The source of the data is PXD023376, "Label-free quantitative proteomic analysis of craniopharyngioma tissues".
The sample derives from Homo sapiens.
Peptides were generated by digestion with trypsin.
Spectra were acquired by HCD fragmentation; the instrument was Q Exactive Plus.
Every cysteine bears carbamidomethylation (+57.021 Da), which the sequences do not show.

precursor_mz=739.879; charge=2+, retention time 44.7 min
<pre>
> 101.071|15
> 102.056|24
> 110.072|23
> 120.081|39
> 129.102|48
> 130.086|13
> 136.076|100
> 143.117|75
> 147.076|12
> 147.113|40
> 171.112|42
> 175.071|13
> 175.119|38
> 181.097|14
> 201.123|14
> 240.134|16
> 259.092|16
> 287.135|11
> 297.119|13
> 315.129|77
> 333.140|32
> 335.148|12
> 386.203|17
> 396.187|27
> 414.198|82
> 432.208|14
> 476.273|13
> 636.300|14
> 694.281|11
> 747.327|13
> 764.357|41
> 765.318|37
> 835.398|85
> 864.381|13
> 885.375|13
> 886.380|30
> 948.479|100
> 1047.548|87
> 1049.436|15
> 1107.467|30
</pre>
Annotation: 101.071 [Q immonium] | 102.056 [E immonium] | 129.102 [y1-H2O] | 130.086 [y1-NH3] | 147.076 [a2] | 147.113 [y1] | 175.071 [b2] | 201.123 [int. TV] | 315.129 [b4-H2O] | 333.140 [b4] | 414.198 [b5-H2O] | 432.208 [b5] | 476.273 [y4] | 636.300 [y5] | 747.327 [y6-NH3] | 764.357 [y6] | 835.398 [y7] | 948.479 [y8] | 1047.548 [y9]
Rank 1: SSGTVVLAQCTVEK - 99%
PTMs: only the fixed ones | Elemental formula: C61H107N17O23S | Intensity explained: 55% | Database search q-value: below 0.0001 | Protein match: Copine-6 (CPNE6, O95741) | Residues: 278-291